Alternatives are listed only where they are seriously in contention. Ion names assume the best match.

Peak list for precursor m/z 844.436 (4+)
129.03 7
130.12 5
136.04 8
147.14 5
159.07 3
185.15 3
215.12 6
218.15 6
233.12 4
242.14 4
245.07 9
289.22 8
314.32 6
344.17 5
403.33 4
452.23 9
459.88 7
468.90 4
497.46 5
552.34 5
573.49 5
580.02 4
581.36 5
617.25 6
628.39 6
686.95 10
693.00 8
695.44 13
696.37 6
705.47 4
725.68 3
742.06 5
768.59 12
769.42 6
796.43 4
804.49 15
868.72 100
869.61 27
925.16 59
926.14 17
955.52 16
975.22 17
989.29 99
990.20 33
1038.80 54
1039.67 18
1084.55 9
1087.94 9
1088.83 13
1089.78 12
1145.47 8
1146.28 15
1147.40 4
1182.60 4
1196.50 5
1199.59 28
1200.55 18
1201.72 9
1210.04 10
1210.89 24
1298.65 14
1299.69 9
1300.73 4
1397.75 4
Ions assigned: 147.14 (y1 +K) | 218.15 (y2 +A) | 289.22 (y3 +A) | 452.23 (y4 +Y) | 581.36 (y5 +E) | 695.44 (y6 +N) | 955.52 (y8 +IF) | 1084.55 (y9 +E) | 1199.59 (y10 +D) | 1298.65 (y11 +V) | 1397.75 (y12 +V) | 552.34 (b5) | 468.90 (b9 2+) | 497.46 (b10 2+ +G) | 686.95 (b14 2+) | 768.59 (b15 2+ +Y) | 868.72 (b17 2+ +AE) | 925.16 (b18 2+ +I) | 989.29 (b19 2+ +Q) | 1038.80 (b20 2+ +V) | 693.00 (b20 3+) | 1087.94 (b21 2+ +V) | 1145.47 (b22 2+ +D) | 1210.04 (b23 2+ +E) | 975.22 (b27 3+) | 705.47 (b7-NH3) | 136.04 (Y immonium) | 696.37 (y6 isotope) | 1200.55 (y10 isotope) | 1299.69 (y11 isotope)
Rank 1: RGLPQLGTLGAGNHYAEIQVVDEIFNEYAAK at M+1 (0.85); or another sequence or form (0.15)
Molecular formula: C151H233N41O47 | Calculated mass: 3372.7103 Da | Explained intensity: 65% | Organism: Mus musculus | Neutral mass: 3373.715 Da (M+1 peak)

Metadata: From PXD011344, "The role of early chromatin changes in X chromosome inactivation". The sample is from Mus musculus. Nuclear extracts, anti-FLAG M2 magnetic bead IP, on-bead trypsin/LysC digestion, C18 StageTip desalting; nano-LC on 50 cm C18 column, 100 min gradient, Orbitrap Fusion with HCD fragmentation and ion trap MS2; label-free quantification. The sample: strain: TX1072 female embryonic stem cell line or derived clone; material: embryonic stem cell nuclear extract; extract: anti-FLAG immunoprecipitation, on-bead digest. Peptides were produced with trypsin as the protease. Setup: Orbitrap Fusion, HCD. Fragment masses are of low resolution, good to about 0.5 m/z.